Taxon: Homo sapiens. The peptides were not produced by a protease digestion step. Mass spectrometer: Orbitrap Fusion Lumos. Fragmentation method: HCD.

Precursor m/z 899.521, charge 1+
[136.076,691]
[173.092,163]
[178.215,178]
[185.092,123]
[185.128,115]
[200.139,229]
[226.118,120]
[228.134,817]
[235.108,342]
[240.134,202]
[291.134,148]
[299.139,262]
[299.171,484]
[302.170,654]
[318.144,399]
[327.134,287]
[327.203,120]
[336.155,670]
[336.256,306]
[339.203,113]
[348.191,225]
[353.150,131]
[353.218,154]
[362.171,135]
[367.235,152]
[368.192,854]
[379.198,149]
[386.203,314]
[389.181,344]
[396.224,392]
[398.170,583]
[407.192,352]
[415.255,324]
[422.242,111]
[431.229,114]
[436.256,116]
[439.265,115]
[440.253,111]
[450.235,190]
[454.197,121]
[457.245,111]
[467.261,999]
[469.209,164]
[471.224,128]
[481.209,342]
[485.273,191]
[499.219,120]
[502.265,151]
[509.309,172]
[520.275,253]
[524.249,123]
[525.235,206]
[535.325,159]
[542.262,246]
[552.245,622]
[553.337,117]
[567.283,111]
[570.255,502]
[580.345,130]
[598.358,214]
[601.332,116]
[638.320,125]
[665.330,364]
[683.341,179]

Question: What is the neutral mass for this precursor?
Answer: 898.514 Da, which is the difference m/z − 1.00728 multiplied by 1.

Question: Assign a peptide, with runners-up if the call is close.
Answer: NLASVLPSV (99%)

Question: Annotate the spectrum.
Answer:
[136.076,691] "?"
[173.092,163] "?"
[178.215,178] "?"
[185.092,123] "?"
[185.128,115] "?"
[200.139,229] "a2"
[226.118,120] "?"
[228.134,817] "b2"
[235.108,342] "?"
[240.134,202] "?"
[291.134,148] "?"
[299.139,262] "?"
[299.171,484] "b3"
[302.170,654] "y3"
[318.144,399] "?"
[327.134,287] "?"
[327.203,120] "?"
[336.155,670] "?"
[336.256,306] "?"
[339.203,113] "?"
[348.191,225] "?"
[353.150,131] "?"
[353.218,154] "?"
[362.171,135] "?"
[367.235,152] "?"
[368.192,854] "b4-H2O"
[379.198,149] "?"
[386.203,314] "b4"
[389.181,344] "?"
[396.224,392] "?"
[398.170,583] "?"
[407.192,352] "?"
[415.255,324] "y4"
[422.242,111] "?"
[431.229,114] "?"
[436.256,116] "?"
[439.265,115] "?"
[440.253,111] "?"
[450.235,190] "?"
[454.197,121] "?"
[457.245,111] "?"
[467.261,999] "b5-H2O"
[469.209,164] "?"
[471.224,128] "?"
[481.209,342] "?"
[485.273,191] "b5"
[499.219,120] "?"
[502.265,151] "?"
[509.309,172] "?"
[520.275,253] "?"
[524.249,123] "?"
[525.235,206] "?"
[535.325,159] "?"
[542.262,246] "?"
[552.245,622] "?"
[553.337,117] "?"
[567.283,111] "?"
[570.255,502] "?"
[580.345,130] "b6-H2O"
[598.358,214] "b6"
[601.332,116] "?"
[638.320,125] "?"
[665.330,364] "?"
[683.341,179] "?"

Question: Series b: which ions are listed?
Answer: b2, b3, b4, b5 and b6.

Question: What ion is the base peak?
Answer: Identity of m/z 467.261: b5-H2O - the first 5 residues (NLASV), charge 1+ after loss of water.

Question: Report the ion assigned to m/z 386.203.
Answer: You are looking at b4 at m/z 386.203, which corresponds to the first 4 residues (NLAS), charge 1+.

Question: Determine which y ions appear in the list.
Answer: y3 and y4.